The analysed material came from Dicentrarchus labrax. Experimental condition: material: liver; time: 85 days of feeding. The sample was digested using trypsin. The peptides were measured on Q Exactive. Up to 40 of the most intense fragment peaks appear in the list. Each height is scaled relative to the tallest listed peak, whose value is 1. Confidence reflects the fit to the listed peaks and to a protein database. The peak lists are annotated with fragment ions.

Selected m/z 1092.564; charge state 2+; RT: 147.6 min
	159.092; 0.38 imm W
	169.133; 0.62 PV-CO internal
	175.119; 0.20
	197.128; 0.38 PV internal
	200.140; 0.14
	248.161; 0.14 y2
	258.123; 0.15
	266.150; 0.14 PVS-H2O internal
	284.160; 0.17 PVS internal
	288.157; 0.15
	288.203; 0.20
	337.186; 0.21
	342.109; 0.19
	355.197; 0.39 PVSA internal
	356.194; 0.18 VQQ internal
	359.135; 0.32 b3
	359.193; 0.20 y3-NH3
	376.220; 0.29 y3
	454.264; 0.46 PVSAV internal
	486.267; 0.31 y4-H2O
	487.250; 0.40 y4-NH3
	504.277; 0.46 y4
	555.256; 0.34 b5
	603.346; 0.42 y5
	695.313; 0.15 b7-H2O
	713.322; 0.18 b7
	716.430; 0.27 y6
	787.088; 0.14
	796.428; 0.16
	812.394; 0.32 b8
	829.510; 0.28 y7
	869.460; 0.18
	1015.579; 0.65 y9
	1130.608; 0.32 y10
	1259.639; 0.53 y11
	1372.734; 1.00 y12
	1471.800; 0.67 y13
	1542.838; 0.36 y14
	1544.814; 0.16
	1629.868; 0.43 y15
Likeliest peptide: WGDPVSAVLEDGELLVQQTK - very strong, 99%
Mods: none | Elemental formula: C97H154N24O33 | Calculated mass: 2183.1110 Da | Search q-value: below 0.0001